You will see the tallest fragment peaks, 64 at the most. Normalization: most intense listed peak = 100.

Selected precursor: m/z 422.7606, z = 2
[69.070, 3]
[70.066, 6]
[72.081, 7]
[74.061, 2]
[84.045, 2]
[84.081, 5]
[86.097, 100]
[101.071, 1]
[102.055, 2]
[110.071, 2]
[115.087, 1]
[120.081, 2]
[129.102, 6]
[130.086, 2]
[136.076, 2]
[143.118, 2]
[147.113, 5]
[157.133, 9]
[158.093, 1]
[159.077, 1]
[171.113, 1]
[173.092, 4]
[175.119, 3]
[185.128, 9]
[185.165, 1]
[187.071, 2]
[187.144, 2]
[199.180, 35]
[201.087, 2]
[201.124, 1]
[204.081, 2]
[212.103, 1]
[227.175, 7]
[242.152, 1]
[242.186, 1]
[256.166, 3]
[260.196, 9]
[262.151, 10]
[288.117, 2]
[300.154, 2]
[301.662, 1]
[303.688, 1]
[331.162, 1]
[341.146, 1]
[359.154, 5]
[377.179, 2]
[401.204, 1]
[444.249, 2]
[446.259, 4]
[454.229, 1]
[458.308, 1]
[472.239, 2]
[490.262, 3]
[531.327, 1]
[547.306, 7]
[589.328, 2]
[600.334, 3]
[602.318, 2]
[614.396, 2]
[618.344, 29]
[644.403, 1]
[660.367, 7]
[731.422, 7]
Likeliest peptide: IIATGELK [99%]
Molecular formula: C38H69N9O12
Precursor error: +0.1 ppm
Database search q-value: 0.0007
Residues whose order the peaks leave open: G5-E6
Assignments:
74.061	Imm-T
84.045	Imm-E-H2O
84.081	Imm-K-NH3
86.097	Imm-L/I
102.055	Imm-E
129.102	y1-H2O
130.086	y1-NH3
147.113	y1
157.133	int(IA-CO)
159.077	int(TG)
173.092	int(AT)
185.128	int(IA)
187.071	int(GE)
199.180	a2
227.175	b2
242.186	y2-H2O
260.196	y2
288.117	int(TGE)
300.154	int(GEL)
359.154	int(ATGE)
401.204	int(TGEL)
446.259	y4
547.306	y5
600.334	y6-H2O
618.344	y6
731.422	y7

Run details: In terms of species, the sample is from Burkholderia sp. H5.7(2011). The sample: strain: SRS-46; genome: SAMN08567954; material: cells; treatment: uranyl nitrate; dose: 1000 µM uranium; time: 1 day; medium: 4 M medium with 0.04% yeast extract. The sample was digested using trypsin. Instrument: Q Exactive.